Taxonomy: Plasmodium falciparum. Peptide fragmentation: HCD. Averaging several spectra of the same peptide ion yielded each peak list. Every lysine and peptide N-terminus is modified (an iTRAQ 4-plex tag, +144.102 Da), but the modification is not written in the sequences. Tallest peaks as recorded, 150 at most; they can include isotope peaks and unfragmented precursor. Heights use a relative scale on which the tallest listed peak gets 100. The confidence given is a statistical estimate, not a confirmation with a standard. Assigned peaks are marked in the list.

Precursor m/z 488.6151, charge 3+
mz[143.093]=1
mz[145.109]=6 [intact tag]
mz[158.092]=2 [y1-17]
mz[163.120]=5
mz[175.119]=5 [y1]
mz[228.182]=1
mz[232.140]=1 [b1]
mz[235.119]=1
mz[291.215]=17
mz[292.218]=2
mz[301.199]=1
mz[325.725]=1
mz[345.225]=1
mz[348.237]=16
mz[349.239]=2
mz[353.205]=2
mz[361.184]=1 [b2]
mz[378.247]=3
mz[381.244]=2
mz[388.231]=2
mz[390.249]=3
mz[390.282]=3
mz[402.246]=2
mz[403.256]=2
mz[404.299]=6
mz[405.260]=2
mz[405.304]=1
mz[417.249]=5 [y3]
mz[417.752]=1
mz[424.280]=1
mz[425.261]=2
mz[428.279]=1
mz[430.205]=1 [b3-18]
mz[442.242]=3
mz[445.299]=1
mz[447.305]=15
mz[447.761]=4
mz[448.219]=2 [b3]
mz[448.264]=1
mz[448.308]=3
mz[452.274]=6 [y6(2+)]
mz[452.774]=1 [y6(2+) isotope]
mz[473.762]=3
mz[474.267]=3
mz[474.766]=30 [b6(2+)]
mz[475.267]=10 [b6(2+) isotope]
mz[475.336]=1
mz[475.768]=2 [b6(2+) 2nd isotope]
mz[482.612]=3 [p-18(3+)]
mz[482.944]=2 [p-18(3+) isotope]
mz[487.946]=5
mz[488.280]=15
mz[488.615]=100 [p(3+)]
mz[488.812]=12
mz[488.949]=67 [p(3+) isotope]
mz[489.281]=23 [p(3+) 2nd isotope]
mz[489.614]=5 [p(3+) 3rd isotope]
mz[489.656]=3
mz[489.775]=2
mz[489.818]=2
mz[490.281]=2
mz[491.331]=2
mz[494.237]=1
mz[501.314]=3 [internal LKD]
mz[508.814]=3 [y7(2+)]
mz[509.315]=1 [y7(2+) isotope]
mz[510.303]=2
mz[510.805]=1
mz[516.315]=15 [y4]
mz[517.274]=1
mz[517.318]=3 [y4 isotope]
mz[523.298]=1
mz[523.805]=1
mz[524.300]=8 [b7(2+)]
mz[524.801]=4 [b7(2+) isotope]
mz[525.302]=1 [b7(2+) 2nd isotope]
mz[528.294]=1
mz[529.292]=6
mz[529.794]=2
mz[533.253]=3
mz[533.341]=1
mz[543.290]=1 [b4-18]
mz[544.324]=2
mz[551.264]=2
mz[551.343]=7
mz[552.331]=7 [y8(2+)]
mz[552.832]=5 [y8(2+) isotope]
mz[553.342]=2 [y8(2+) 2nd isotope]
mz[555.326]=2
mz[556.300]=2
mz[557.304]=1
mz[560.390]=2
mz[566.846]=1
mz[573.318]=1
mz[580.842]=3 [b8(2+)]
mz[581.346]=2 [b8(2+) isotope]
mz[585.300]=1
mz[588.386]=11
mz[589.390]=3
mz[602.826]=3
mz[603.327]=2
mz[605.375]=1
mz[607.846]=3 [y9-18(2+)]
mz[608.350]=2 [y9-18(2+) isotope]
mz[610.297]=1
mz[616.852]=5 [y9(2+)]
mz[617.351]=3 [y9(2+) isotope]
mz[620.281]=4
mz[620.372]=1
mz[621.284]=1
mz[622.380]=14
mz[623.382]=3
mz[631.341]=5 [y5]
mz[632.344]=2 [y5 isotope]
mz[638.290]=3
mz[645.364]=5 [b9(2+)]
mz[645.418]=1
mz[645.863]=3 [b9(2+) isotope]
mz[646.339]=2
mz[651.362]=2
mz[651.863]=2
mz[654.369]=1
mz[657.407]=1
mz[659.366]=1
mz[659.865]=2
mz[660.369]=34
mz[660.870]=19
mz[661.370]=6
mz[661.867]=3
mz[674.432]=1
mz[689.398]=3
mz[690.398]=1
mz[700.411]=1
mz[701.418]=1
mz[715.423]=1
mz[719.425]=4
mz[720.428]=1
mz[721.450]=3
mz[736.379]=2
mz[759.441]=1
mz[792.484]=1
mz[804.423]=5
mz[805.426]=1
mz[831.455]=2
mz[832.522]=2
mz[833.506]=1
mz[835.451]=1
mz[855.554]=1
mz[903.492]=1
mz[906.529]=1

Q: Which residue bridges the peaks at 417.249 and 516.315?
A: The gap equals 99.066 and corresponds to valine (V), which has a residue mass of 99.068.

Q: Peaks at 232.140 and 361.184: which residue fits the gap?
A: The difference is 129.044, which corresponds to glutamate (E), residue mass 129.043.

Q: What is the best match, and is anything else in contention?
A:
1. SESLKDVLER (high, 99%)